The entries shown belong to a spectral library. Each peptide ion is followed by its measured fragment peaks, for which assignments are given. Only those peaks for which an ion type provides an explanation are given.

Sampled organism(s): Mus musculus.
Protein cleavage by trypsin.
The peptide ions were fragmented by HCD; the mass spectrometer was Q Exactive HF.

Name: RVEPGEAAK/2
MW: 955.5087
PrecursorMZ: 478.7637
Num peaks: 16
129.103 999 y1-H2O
130.087 544 y1-NH3
147.113 541 y1
201.123 50 y2-NH3
218.150 149 y2
289.187 89 y3
385.220 200 b3
539.294 127 b5
572.307 59 y6
640.343 96 a6
651.310 77 b6-NH3
668.338 540 b6
711.379 205 a7
739.375 241 b7
782.415 218 a8
810.412 106 b8
Assignment confidence: 98%

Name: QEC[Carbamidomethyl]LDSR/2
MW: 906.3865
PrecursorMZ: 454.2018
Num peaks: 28
112.087 18 Imm-R-NH3
133.043 234 Imm-C(cam)
158.093 75 y1-NH3
175.119 133 y1
230.114 42 a2
240.098 138 b2-H2O
241.082 87 b2-NH3
244.141 26 y2-H2O
245.125 82 y2-NH3
246.127 102 internal C[Carbamidomethyl]L-CO
258.109 42 b2
262.151 999 y2
274.122 23 internal C[Carbamidomethyl]L
359.168 28 y3-H2O
360.152 25 y3-NH3
377.178 260 y3
389.149 33 internal C[Carbamidomethyl]LD
400.129 75 b3-H2O
401.113 94 b3-NH3
445.196 48 prec-H2O++
490.263 147 y4
513.213 31 b4-H2O
628.241 93 b5-H2O
632.284 15 y5-H2O
633.267 32 y5-NH3
650.294 224 y5
761.326 14 y6-H2O
779.336 43 y6
Assignment confidence: 99%

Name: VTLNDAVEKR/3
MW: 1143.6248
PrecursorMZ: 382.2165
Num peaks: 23
158.093 181 y1-NH3
173.129 270 a2
175.119 914 y1
183.113 129 b2-H2O
187.144 999 internal TL-CO
197.129 224 internal TL-H2O
200.140 74 internal LN-CO
201.124 132 b2
215.139 255 internal TL
228.135 80 internal LN
230.077 109 internal ND
286.187 59 y2-NH3
301.115 87 internal NDA
303.214 398 y2
343.161 57 internal LND
415.230 49 y3-NH3
416.220 63 y7++
432.257 565 y3
531.326 251 y4
602.363 418 y5
717.391 271 y6
814.406 177 y7-NH3
831.433 608 y7
Assignment confidence: 99%